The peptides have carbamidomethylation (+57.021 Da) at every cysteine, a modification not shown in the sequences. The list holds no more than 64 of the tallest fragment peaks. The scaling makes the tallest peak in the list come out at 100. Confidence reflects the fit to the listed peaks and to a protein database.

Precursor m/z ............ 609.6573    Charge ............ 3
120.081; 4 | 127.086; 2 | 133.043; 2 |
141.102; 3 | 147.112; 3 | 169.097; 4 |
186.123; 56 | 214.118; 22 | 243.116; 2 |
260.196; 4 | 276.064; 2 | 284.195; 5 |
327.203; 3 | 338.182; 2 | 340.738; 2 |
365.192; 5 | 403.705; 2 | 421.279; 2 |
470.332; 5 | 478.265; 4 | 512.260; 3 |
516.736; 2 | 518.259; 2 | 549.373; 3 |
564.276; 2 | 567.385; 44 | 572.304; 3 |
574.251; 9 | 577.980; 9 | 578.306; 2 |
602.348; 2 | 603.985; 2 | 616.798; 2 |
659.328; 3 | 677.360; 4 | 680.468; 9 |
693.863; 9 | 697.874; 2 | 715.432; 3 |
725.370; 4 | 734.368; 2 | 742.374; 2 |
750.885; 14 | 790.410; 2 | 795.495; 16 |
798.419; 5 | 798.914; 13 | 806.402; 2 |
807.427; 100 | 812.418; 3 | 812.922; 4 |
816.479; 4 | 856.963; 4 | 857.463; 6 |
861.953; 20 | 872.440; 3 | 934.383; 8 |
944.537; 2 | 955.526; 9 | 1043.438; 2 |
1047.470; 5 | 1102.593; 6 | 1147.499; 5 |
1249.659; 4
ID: NVINHFFCDLPPLLK
Certainty: confident
Calculated monoisotopic mass: 1825.9549 Da
Intensity explained: 79%
Backbone bonds with an ion: 13 of 14
Peak annotations:
y13^2: 807.427
a2: 186.123
y5: 567.385
b2: 214.118
y7: 795.495
y12^2: 750.885
y13-NH3^2: 798.914
b9^2: 574.251
y6: 680.468
y8: 955.526
y11^2: 693.863
y9: 1102.593
y14^2 13C: 857.463
y5^2: 284.195
y13-H2O^2: 798.419
b9: 1147.499
y4: 470.332
internal-INH: 365.192
F immonium: 120.081
y8^2: 478.265
y14^2: 856.963
y2: 260.196
b6: 725.370
y10: 1249.659
internal-INHF: 512.260
y1: 147.112
b7: 872.440
b3: 327.203
p-NH3^3: 603.985
C(cam) immonium: 133.043
internal-LPPL: 421.279
b5: 578.306
internal-CD: 276.064
y6^2: 340.738
y12-NH3^2: 742.374
b8^2: 516.736

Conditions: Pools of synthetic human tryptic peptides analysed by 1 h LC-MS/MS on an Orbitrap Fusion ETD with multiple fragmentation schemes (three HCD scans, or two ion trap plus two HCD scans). Conditions of this sample: run type: standard. MS2 fragmentation method: HCD. The peptides are synthetic standards.